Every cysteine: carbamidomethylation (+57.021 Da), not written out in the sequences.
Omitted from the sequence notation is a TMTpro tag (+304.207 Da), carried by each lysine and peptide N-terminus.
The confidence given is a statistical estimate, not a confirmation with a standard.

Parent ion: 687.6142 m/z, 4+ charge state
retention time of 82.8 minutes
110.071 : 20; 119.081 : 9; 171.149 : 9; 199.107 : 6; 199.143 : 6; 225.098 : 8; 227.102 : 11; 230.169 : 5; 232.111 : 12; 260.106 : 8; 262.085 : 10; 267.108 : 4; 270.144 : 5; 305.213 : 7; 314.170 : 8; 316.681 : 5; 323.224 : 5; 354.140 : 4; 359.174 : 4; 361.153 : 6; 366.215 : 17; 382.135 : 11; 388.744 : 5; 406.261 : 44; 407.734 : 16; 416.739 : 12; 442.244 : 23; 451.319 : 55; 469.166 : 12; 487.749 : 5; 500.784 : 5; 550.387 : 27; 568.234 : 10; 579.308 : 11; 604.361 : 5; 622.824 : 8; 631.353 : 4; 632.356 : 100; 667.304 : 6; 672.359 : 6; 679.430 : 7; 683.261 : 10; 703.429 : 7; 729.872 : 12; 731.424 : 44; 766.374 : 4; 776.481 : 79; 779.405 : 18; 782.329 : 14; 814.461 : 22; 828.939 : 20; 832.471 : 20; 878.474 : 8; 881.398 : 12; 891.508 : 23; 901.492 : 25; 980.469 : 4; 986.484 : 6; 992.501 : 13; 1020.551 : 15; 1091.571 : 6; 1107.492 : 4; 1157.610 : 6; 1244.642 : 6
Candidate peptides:
1) TPEVTCVVVDVSHEDPEVK | 99%
Modifications: only the fixed ones | Calculated mass: 2746.4344 Da | Explained intensity: 78% | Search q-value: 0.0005 | Neutral mass: 2746.428 Da
Annotation: 110.07 -> imm H | 171.15 -> internal VV-28 | 199.11 -> internal PE-28 | 199.14 -> internal VV | 225.10 -> internal SH | 227.10 -> internal PE | 232.11 -> internal CV-28 | 260.11 -> internal CV | 262.09 -> internal TC | 267.11 -> internal HE | 305.21 -> whole tag | 314.17 -> internal VVD | 354.14 -> internal SHE | 359.17 -> internal CVV | 361.15 -> internal VTC | 382.14 -> internal HED | 388.74 -> y4^2+ | 406.26 -> b1 | 451.32 -> y1 | 469.17 -> internal SHED | 550.39 -> y2 | 579.31 -> y7^2+ | 604.36 -> a3 | 622.82 -> y8^2+ | 632.36 -> b3 | 672.36 -> y9^2+ | 679.43 -> y3 | 703.43 -> a4 | 729.87 -> y10^2+ | 731.42 -> b4 | 776.48 -> y4 | 779.41 -> y11^2+ | 814.46 -> b5-18 | 828.94 -> y12^2+ | 832.47 -> b5 | 878.47 -> y13^2+ | 891.51 -> y5 | 986.48 -> b15^2+ | 992.50 -> b6 | 1020.55 -> y6 | 1091.57 -> b7 | 1157.61 -> y7 | 1244.64 -> y8

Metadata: Taxonomy: Homo sapiens. The sample was digested using trypsin. Precursors were fragmented using HCD; instrument: Orbitrap Exploris 480.